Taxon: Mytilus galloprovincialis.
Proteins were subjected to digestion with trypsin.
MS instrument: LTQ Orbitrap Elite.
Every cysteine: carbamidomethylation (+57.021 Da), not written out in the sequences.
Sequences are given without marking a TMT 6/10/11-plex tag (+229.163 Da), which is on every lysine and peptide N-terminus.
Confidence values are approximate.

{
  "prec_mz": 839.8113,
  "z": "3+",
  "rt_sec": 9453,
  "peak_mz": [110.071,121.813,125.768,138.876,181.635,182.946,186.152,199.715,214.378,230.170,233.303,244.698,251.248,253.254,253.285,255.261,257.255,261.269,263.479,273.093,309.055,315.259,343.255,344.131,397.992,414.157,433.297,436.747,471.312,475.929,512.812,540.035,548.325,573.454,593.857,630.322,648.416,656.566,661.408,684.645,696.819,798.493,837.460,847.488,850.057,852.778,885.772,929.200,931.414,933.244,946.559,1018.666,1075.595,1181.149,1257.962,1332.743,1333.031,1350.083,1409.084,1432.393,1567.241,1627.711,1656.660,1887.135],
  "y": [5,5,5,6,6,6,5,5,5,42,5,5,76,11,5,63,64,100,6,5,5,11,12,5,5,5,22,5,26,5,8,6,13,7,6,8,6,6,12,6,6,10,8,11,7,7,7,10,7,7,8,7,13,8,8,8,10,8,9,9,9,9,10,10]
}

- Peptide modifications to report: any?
  The answer is no.

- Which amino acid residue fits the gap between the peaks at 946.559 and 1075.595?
  Spacing 129.036 -> glutamate (E), residue mass 129.043.

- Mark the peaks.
  230.170 -> tag ion, 315.259 -> a1, 343.255 -> b1, 433.297 -> y2, 471.312 -> b2, 548.325 -> y3, 661.408 -> y4, 798.493 -> b5, 847.488 -> y5, 946.559 -> y6, 1075.595 -> y7

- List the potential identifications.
  IQVIDDDGKEVWLDGK, 99%

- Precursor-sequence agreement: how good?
  m/z (calc) = 839.8104; error = +1.0 ppm.